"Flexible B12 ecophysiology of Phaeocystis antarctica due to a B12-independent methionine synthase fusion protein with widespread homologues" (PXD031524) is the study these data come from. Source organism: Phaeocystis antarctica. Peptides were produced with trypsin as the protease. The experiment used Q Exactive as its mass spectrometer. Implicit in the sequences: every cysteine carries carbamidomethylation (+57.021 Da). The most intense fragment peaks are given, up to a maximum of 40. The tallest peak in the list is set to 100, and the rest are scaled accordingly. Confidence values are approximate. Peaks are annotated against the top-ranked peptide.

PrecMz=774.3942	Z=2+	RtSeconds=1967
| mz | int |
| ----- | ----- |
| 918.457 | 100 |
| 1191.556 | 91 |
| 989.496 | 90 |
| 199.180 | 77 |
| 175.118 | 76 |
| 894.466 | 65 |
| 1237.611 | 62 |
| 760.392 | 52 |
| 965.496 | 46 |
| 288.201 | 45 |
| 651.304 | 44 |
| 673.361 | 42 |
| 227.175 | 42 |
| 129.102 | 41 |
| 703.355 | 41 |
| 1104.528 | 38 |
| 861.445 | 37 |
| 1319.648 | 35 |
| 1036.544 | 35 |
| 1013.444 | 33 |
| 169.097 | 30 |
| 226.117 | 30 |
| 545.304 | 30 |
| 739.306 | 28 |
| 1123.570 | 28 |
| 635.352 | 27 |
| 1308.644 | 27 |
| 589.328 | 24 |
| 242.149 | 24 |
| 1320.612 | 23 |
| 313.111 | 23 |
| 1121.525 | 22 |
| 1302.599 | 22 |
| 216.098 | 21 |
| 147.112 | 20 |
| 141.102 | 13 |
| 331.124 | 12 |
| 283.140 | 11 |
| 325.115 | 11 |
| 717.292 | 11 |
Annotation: 175.118 [y1] | 288.201 [y2] | 635.352 [y5] | 894.466 [y8] | 965.496 [y9] | 1036.544 [y10] | 1123.570 [y11] | 1237.611 [y13] | 1308.644 [y14] | 703.355 [y15(2+)] | 216.098 [internal GSA] | 226.117 [internal PAG] | 283.140 [internal PAGG]
First choice: AAPAGGSAAGTTPSYLR [99%]
Modifications: none
Monoisotopic mass: 1546.7740 Da
Precursor mass error: -0.1 ppm
Backbone bonds with an ion: 10 of 16
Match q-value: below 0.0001
Order not shown by the fragments: G10-T12, P13-Y15